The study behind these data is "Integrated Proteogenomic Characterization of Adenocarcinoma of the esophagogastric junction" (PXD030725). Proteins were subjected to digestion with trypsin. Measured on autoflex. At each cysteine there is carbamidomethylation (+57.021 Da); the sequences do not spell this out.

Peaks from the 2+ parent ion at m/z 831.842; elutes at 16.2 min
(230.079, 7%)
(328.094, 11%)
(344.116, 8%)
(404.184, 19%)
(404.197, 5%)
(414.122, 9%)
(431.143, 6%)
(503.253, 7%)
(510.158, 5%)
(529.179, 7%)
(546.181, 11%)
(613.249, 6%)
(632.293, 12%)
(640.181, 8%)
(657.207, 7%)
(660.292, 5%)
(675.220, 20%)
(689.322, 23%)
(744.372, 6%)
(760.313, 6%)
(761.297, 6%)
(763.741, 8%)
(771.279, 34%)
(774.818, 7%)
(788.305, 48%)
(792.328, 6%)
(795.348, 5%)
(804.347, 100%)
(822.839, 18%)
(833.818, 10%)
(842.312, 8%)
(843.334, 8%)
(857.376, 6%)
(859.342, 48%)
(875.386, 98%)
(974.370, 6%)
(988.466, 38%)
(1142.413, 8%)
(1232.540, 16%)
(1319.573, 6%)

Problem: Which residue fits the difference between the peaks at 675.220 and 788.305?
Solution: With a residue mass of 113.084, leucine or isoleucine (L/I) matches the gap of 113.085.

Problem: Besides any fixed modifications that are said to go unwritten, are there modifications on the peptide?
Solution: Yes. What should be reported: deamidation on N10.

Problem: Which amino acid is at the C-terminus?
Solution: R (arginine).

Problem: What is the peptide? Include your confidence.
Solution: GGNDSDELAN[+0.9840]GEVGGDR
Estimated confidence: 0.99
Next best: none found

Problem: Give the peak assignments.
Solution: 804.35 y8; 875.39 y9; 788.31 b8; 859.34 b9; 988.47 y10; 771.28 b8-NH3; 689.32 y7; 675.22 b7; 404.18 y4; 822.84 p-H2O++; 1232.54 y12; 632.29 y6; 546.18 b6; 414.12 b5-NH3; 344.12 b4; 842.31 b9-NH3; 1142.41 b12-H2O; 503.25 y5; 657.21 b7-H2O; 774.82 y15++; 1319.57 y13; 857.38 y9-H2O; 760.31 a8; 974.37 b10; 660.29 y13++

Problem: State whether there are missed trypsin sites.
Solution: No missed cleavages.

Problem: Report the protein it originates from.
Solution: Transport and Golgi organization protein 1 homolog (MIA3, Q5JRA6), residues 1427 to 1443.